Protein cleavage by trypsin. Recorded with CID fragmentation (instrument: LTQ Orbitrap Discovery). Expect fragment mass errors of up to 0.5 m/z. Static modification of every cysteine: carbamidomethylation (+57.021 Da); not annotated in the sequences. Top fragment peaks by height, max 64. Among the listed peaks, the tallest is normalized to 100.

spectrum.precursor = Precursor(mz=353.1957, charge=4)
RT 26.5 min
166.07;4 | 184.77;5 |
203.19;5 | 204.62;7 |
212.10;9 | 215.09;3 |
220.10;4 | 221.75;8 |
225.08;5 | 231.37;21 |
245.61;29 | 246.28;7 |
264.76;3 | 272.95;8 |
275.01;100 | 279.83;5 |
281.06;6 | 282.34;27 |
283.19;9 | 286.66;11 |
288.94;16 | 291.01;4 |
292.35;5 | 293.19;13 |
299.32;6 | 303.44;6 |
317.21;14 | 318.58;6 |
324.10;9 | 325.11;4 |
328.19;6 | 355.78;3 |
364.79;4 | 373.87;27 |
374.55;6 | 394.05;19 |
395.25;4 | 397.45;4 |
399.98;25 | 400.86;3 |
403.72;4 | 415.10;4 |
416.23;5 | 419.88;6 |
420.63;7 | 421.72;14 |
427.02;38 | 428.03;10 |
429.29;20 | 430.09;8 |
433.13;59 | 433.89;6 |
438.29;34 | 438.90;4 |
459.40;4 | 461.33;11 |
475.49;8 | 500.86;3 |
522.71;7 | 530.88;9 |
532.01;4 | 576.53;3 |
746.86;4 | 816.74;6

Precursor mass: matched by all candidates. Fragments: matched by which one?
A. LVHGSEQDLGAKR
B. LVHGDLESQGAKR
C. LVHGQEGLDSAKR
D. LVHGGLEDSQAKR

It's C: LVHGQEGLDSAKR.

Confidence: 0.99
Ion assignments: y4^2+ = 231.37; y5^2+ = 288.94; y7^2+ = 373.87; y11^3+ = 399.98; y12-H2O^3+ = 427.02; y8-H2O^2+ = 429.29; y12^3+ = 433.13; y8^2+ = 438.29; y4 = 461.33; b9^2+ = 475.49; y10^2+ = 530.88